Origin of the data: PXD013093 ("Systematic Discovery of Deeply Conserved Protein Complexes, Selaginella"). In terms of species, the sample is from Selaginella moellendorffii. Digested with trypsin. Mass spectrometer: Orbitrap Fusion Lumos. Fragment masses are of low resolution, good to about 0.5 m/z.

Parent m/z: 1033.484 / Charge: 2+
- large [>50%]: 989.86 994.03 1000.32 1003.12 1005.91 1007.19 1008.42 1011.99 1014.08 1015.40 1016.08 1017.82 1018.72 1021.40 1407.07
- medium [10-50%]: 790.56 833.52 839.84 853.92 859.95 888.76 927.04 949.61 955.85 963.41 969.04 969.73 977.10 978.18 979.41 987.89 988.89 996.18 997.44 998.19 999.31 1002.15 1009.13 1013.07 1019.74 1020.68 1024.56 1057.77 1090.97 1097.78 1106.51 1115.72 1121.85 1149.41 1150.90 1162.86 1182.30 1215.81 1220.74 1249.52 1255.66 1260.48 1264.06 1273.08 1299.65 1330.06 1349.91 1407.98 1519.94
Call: QDDTSIGPMISESSAATVEK [good]
PTMs: none; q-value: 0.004; Measured neutral mass: 2064.953 Da
Matched peaks: {"y19^2": 969.73, "prec-H2O^2": 1024.56, "y11": 1121.85, "y13": 1349.91, "y14": 1407.07, "y14 13C": 1407.98, "y15 or b15": 1519.94}